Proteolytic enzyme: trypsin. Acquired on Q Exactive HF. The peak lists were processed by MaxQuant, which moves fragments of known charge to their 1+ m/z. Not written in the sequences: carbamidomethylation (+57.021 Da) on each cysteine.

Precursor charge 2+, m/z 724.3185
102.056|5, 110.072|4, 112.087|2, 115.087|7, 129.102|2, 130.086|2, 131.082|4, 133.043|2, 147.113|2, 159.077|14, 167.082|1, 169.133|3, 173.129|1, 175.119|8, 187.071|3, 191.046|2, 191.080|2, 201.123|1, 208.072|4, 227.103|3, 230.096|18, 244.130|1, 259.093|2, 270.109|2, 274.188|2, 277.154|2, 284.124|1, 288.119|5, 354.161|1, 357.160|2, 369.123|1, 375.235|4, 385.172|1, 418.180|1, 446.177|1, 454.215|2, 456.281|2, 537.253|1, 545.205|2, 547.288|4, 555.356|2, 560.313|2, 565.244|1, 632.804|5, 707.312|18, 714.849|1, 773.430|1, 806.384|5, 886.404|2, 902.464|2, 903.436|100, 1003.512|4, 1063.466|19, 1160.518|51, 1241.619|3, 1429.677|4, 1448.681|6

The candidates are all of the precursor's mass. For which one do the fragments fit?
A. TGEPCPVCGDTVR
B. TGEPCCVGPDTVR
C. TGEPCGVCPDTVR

A fits best. Count of matched b and y ions: 14 for A, 10 for B and 10 for C.

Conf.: near certain
Annotated peaks: 175.119 y1, 274.188 y2, 375.235 y3, 547.288 y5, 707.312 y6, 354.161 y6^2, 806.384 y7, 903.436 y8, 1063.466 y9, 1160.518 y10, 159.077 b2, 288.119 b3, 385.172 b4, 545.205 b5, 886.404 y8-NH3, 270.109 b3-H2O, 131.082 a2, 173.129 internal TV-CO, 187.071 internal GE, 201.123 internal TV, 227.103 internal EP, 284.124 internal GEP, 357.160 internal CPV, 454.215 internal PCPV, 102.056 E immonium, 112.087 R-NH3 immonium, 133.043 C(cam) immonium